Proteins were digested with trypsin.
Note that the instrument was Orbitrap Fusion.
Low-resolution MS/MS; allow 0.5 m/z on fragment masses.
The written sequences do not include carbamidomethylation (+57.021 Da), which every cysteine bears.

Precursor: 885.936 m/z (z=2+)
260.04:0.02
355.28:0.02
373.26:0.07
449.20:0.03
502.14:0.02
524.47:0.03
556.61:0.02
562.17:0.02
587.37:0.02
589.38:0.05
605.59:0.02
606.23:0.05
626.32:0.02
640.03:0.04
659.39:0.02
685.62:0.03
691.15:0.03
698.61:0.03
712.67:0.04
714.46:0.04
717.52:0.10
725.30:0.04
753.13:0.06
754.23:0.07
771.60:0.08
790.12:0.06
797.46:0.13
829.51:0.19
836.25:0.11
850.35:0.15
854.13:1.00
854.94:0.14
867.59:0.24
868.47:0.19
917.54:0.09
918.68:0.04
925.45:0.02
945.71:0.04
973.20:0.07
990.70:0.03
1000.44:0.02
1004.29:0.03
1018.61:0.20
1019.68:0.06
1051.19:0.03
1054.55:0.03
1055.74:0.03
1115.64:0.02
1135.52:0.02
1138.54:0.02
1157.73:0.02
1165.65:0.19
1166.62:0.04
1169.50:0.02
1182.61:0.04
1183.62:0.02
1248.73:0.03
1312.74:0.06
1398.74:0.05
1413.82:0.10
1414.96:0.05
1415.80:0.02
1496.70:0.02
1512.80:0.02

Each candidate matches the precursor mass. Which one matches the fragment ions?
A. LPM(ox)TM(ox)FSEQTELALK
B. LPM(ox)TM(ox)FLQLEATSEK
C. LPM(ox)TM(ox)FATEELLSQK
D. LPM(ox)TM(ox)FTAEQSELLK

Candidate D: LPM(ox)TM(ox)FTAEQSELLK. How many b and y ions match? 8 for A, 7 for B, 12 for C and 18 for D.

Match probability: 95%
Identified fragments:
ion	m/z
b7	854.13
y9	1018.61
y14 2+ or y7-NH3	829.51
y10	1165.65
b7 13C	854.94
b7-H2O	836.25
y6	717.52
y12	1413.82
y8	917.54
y3	373.26
y11	1312.74
y9 13C	1019.68
y5	589.38
y12 13C	1414.96
b5	606.23
b12	1398.74
y8 13C	918.68
b10	1182.61
a6	725.30
y10 13C	1166.62
b9	1054.55
b8	925.45
b10 13C	1183.62
y3-H2O	355.28